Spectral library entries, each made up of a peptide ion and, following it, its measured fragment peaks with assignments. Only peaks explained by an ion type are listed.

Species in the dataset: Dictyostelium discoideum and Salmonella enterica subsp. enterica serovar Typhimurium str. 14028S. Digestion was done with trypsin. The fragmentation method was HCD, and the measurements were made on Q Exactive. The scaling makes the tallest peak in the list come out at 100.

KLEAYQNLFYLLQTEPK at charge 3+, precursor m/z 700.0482
101.0702	7	Imm-Q
120.0805	100	Imm-F
129.1019	41	y1-H2O
136.0749	94	Imm-Y
147.1121	9	y1
215.1381	11	internal-LE-CO
226.1536	6	y2-H2O
242.1488	7	internal-LQ
243.1322	6	internal-LE
244.1642	52	y2
292.1272	6	internal-YQ
355.1933	9	y3-H2O
367.1910	7	b6^2
424.2193	24	b7^2
474.2518	12	y4
602.3055	11	y5
605.3239	11	b5
715.3903	33	y6
733.3868	6	b6
828.4739	24	y7
847.4211	36	b7
960.5013	24	b8
991.5298	35	y8
1107.5714	11	b9
1138.5879	25	y9
ID confidence: 99%

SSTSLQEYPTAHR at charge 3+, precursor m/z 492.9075
101.0711	14	Imm-Q
102.0552	21	Imm-E
136.0754	87	Imm-Y
147.0757	24	a2
161.0920	4	internal-ST-CO
171.0758	8	internal-ST-H2O
173.1283	12	internal-SL-CO
175.0711	18	b2
175.1197	22	y1
189.0865	6	internal-ST
201.1231	8	internal-SL
242.1497	11	internal-LQ
258.1078	24	b3-H2O
265.1162	8	internal-EY-CO
291.1609	28	y5^2
293.1124	9	internal-EY
312.1770	6	y2
383.2144	9	y3
458.2225	4	b5-H2O
484.2623	19	y4
563.3010	10	y5-H2O
581.3144	100	y5
744.3773	22	y6
873.4228	23	y7
ID confidence: 99%

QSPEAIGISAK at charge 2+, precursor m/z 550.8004
101.0710	7	a1
129.1020	36	y1-H2O
130.0862	23	y1-NH3
147.1126	39	y1
185.0914	6	internal-SP
188.1032	49	a2
198.0868	74	b2-H2O
199.0706	21	b2-NH3
199.1079	20	internal-PE-CO
216.0974	38	b2
218.1498	8	y2
227.1013	45	internal-PE
296.1219	6	b3-NH3
298.1404	38	internal-PEA
305.1821	37	y3
313.1506	5	b3
425.1656	23	b4-NH3
434.2483	6	y9-H2O^2
443.2556	89	y9^2
468.2435	6	internal-PEAIG
475.2859	70	y5
496.2080	10	b5-NH3
541.7950	39	precursor-H2O^2
542.2958	41	precursor-H2O^2 isotope
588.3707	43	y6
608.3083	7	b6-H2O
659.4069	74	y7
665.3282	7	b7-H2O
788.4466	37	y8
885.5019	100	y9
ID confidence: 99%

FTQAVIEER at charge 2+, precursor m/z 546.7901
101.0714	37	Imm-Q
120.0811	94	Imm-F
143.1182	9	internal-AV-CO
158.0926	5	y1-NH3
171.1130	10	internal-AV
172.1068	5	internal-QA-CO
175.1192	40	y1
200.1031	9	internal-QA
212.1038	8	internal-TQ-H2O
221.1286	50	a2
230.1138	15	internal-TQ
231.1131	22	b2-H2O
249.1234	19	b2
287.1345	5	y2-NH3
299.1709	6	internal-QAV
301.1509	11	internal-TQA
304.1616	52	y2
359.1709	20	b3-H2O
377.1824	10	b3
413.7245	45	y7-H2O^2
430.2084	5	b4-H2O
433.2042	32	y3
448.2202	14	b4
529.2641	6	y4-NH3
645.3572	60	y5
716.3943	100	y6
826.4424	8	y7-H2O
827.4297	21	y7-NH3
844.4526	71	y7
945.4982	14	y8
ID confidence: 99%